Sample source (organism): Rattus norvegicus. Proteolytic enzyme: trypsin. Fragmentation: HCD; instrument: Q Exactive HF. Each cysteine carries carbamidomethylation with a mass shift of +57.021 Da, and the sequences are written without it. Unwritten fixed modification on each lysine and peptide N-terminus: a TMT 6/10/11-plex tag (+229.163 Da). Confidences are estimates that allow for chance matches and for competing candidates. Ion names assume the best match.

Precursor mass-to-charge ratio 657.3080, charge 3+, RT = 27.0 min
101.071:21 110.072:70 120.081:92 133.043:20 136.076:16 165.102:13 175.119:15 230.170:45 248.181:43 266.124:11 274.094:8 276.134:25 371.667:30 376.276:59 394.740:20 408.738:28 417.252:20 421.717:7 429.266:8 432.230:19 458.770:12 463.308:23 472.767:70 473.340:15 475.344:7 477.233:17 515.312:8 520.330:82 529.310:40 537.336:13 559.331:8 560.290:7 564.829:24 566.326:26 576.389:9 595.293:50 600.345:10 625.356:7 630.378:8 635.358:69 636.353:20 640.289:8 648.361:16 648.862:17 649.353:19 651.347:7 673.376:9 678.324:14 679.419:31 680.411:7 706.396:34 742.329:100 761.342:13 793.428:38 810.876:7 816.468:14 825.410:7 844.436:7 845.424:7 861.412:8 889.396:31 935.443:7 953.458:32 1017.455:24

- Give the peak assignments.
  376.276 [y1]; 463.308 [y2]; 520.330 [y3]; 635.358 [y4]; 706.396 [y5]; 793.428 [y6]; 953.458 [y7]; 477.233 [y7++]; 432.230 [b2]; 595.293 [b3]; 742.329 [b4]; 889.396 [b5]; 1017.455 [b6]; 935.443 [y7-H2O]; 276.134 [internal FQ]; 101.071 [imm. Q]; 120.081 [imm. F]; 133.043 [imm. C(cam)]; 136.076 [imm. Y]; 230.170 [intact tag]

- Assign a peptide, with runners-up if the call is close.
  SDYM[Oxidation]FQCSADGSK
Confidence: confident

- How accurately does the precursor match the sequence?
  The error is +3.0 ppm, given a calculated m/z of 657.3060.